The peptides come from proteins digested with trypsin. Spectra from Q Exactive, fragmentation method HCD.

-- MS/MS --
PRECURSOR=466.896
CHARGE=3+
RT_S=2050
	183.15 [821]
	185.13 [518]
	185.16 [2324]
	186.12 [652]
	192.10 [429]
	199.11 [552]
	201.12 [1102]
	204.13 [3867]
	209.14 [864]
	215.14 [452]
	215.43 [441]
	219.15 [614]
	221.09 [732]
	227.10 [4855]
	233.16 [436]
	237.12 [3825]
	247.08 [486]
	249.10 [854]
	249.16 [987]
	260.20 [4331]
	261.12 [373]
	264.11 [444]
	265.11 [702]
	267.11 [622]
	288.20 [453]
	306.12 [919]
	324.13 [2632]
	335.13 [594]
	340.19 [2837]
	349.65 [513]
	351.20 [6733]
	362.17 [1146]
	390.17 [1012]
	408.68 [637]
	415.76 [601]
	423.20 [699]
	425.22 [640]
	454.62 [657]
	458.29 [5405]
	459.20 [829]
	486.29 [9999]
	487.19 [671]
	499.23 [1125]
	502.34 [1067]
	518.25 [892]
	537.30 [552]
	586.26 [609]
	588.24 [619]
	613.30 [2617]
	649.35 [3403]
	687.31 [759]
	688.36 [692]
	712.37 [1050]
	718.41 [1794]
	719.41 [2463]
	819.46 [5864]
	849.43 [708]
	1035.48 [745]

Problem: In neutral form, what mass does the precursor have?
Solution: 1397.666 Da. Working: subtract the proton mass 1.00728 from the m/z, then multiply by 3.

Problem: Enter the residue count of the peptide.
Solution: It contains 12 residues.

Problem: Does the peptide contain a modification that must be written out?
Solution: The answer is no.

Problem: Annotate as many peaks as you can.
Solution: y2 204.13, y3 351.20, y5 613.30, y6 712.37, y7 849.43, y7(2+) 425.22, y9 1035.48, y9(2+) 518.25, b2 201.12, b6 687.31, y2-18 186.12, int GEH-18 306.12, int GEH 324.13, int VFD 362.17, int GEHV 423.20, int YGEH 487.19, int HVFD 499.23

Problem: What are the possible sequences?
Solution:
- VTYGEHVFDFGK: 99%

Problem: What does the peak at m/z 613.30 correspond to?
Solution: Ion y5 is the peak at m/z 613.30: the last 5 residues (FDFGK), charge 1+.